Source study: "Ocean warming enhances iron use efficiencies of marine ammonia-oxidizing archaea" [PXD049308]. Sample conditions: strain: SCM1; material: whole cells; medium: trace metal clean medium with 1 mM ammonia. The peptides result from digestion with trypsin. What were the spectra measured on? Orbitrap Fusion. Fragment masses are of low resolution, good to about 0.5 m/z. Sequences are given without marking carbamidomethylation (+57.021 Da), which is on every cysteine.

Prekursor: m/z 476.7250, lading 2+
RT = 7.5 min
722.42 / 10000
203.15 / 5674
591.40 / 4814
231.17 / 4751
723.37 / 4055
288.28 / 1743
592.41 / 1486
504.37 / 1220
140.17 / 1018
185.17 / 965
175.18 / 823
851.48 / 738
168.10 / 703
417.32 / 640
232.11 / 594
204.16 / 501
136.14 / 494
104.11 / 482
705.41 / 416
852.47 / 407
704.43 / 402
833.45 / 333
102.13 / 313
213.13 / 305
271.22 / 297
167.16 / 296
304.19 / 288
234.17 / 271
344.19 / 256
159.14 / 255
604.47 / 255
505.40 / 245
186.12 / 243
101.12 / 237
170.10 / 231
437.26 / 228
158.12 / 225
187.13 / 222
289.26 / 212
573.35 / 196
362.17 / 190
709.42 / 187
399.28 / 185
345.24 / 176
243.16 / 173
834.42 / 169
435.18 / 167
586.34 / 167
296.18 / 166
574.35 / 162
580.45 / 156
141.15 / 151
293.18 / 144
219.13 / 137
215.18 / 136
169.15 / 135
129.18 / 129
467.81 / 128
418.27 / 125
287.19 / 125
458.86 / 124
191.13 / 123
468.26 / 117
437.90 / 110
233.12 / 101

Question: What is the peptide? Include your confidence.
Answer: TEMSSEIR
ID confidence: 99%
Not ruled out: n/a

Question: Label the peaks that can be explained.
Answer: 175.18 = y1, 288.28 = y2, 417.32 = y3, 504.37 = y4, 591.40 = y5, 722.42 = y6, 851.48 = y7, 231.17 = b2, 158.12 = y1-NH3, 271.22 = y2-NH3, 704.43 = y6-H2O, 705.41 = y6-NH3, 833.45 = y7-H2O, 213.13 = b2-H2O, 344.19 = b3-H2O, 203.15 = a2, 104.11 = immonium M, 418.27 = y3 13C, 505.40 = y4 13C, 592.41 = y5 13C, 723.37 = y6 13C, 852.47 = y7 13C

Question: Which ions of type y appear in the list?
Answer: y1, y2, y3, y4, y5, y6 and y7.

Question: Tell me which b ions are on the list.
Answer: b2.